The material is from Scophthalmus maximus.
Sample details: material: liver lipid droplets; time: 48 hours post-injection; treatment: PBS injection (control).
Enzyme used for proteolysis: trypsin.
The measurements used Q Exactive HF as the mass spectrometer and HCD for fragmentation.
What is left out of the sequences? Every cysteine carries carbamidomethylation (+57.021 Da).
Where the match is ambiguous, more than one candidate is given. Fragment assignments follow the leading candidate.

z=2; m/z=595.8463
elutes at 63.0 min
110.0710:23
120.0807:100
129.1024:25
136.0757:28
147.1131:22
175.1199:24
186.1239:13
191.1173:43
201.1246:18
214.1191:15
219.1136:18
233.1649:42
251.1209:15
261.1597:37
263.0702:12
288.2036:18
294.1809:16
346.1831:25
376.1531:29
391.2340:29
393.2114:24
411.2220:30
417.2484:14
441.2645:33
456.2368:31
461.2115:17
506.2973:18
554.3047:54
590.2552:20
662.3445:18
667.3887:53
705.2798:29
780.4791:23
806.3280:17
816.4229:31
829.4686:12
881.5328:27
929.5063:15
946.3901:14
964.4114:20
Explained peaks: y1 +R at 175.1199 | y2 +L at 288.2036 | y3 +E at 417.2484 | y4 +H at 554.3047 | y5 +L at 667.3887 | y6 +L at 780.4791 | y7 +T at 881.5328 | y7 2+ at 441.2645 | b4 at 411.2220 | b4-H2O at 393.2114 | b5-H2O at 506.2973 | imm(H) at 110.0710
First choice: [Gln->pyro-Glu]-QVVTLLHELR (prob. 0.99)
Modified residues: cyclisation to pyroglutamate on the N-terminus | Elemental formula: C54H91N15O15 | Precursor mass error: -3.2 ppm | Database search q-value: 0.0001 | From protein: Acetyl-Coenzyme A acyltransferase 1 (acaa1, A0A8D3BHG7) | Residues: 391-400 | Species: Scophthalmus maximus | Order not fixed by the main ion series: Q1-V3